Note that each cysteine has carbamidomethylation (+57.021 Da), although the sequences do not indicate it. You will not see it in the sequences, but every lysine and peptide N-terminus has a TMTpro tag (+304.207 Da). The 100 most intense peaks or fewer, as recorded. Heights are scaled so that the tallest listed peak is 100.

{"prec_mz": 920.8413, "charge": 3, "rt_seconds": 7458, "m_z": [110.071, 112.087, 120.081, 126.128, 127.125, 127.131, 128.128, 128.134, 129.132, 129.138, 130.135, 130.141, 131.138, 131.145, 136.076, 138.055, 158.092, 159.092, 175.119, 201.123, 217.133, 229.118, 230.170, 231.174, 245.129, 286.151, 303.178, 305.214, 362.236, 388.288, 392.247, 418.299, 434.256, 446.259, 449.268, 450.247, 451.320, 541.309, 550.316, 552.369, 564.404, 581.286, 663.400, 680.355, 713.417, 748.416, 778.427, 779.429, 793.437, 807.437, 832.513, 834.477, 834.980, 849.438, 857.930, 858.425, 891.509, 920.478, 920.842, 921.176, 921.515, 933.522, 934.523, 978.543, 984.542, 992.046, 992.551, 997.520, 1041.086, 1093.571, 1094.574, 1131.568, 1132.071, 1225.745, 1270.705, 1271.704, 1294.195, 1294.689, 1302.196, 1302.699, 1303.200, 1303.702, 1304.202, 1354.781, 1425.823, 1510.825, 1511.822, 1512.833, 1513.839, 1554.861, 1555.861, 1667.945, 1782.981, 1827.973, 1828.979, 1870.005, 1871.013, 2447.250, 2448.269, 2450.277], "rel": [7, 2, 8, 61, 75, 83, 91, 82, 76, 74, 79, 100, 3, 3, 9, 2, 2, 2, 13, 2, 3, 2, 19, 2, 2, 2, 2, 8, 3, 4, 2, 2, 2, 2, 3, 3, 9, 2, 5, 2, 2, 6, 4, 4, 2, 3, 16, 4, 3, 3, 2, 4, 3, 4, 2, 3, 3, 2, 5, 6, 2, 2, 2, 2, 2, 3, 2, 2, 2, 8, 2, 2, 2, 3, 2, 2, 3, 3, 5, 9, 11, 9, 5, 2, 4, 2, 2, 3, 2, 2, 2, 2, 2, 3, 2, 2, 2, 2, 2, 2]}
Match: GSTLDLSDLEAEKLVMFQR
Assignment confidence: 99%
Molecular formula: C109[13C]14H204N26[15N]4O38S
Theoretical neutral mass: 2759.5025 Da
Precursor mass error: -0.1 ppm
Share of listed intensity explained: 84%
Backbone bonds with an ion: 18 of 18
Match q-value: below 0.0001
From protein: Stearoyl-CoA desaturase (SCD, O00767)
Residues: 197-215
Species: Homo sapiens
Stretches of unproven order: none
Annotated peaks: 112.087 imm R-NH3; 120.081 imm F; 126.128 tag reporter; 127.125 tag reporter; 127.131 tag reporter; 128.128 tag reporter; 128.134 tag reporter; 129.132 tag reporter; 129.138 tag reporter; 130.135 tag reporter; 130.141 tag reporter; 131.138 tag reporter; 131.145 tag reporter; 158.092 y1-NH3; 175.119 y1; 201.123 internal LS; 229.118 internal LD; 286.151 y2-NH3; 303.178 y2; 305.214 whole tag; 362.236 b1; 449.268 b2; 450.247 y3; 550.316 b3; 581.286 y4; 663.400 b4; 680.355 y5; 713.417 y9++; 778.427 b5; 779.429 b5 isotope; 793.437 y6; 834.477 y11++; 834.980 y11++ isotope; 891.509 b6; 920.842 p+++; 921.176 p+++ isotope; 921.515 p+++ 2nd isotope; 978.543 b7; 984.542 b13++; 992.046 y14++; 992.551 y14++ isotope; 1041.086 b14++; 1093.571 b8; 1094.574 b8 isotope; 1225.745 y7; 1354.781 y8; 1425.823 y9; 1554.861 y10; 1555.861 y10 isotope; 1667.945 y11; 1782.981 y12; 1870.005 y13; 1871.013 y13 isotope

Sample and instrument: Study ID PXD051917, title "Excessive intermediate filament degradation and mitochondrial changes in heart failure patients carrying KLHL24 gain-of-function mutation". Sample source (organism): Homo sapiens. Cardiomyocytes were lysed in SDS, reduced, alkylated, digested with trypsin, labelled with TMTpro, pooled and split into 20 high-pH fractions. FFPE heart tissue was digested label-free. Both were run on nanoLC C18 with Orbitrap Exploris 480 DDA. The proteins underwent trypsin digestion. Which instrument and fragmentation? Orbitrap Exploris 480 and HCD.